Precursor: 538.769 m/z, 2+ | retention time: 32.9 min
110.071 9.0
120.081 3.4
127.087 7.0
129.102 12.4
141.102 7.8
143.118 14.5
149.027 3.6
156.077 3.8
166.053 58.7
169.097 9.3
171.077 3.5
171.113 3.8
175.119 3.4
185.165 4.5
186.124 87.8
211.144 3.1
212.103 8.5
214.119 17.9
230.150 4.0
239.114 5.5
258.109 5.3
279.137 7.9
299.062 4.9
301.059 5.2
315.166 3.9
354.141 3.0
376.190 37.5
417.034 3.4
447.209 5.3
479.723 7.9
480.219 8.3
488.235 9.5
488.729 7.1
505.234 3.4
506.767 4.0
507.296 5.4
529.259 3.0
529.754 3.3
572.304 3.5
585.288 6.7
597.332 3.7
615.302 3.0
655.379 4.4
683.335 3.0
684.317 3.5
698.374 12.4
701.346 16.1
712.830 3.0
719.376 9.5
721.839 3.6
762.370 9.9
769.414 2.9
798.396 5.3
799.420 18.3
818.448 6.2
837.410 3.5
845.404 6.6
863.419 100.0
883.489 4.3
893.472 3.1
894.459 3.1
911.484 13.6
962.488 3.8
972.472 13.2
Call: NVTKEEPLM(ox) [99%]
Theoretical neutral mass: 1075.5220 Da | Cleavages seen: 7 of 8 | Species: Homo sapiens
Assignments:
ion	m/z
y(1)	166.053
a(2)	186.124
int(PL)	211.144
b(2)	214.119
int(TK)	230.150
y(2)	279.137
b(3)	315.166
y(3)	376.190
int(TKEE)	488.235
y(4)	505.234
parent-CH4SO++	506.767
b(5)	572.304
b(6)-H2O	683.335
b(6)-NH3	684.317
y(6)-CH4SO	698.374
b(6)	701.346
y(6)	762.370
b(7)	798.396
y(7)-CH4SO	799.420
y(7)-H2O	845.404
y(7)	863.419
a(8)	883.489
b(8)-H2O	893.472
b(8)-NH3	894.459
b(8)	911.484
y(8)	962.488

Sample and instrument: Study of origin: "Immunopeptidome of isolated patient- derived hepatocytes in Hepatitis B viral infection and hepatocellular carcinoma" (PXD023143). Species of origin: Homo sapiens. The workflow contained no protease digestion step. Instrument: Orbitrap Fusion Lumos (fragmentation by HCD).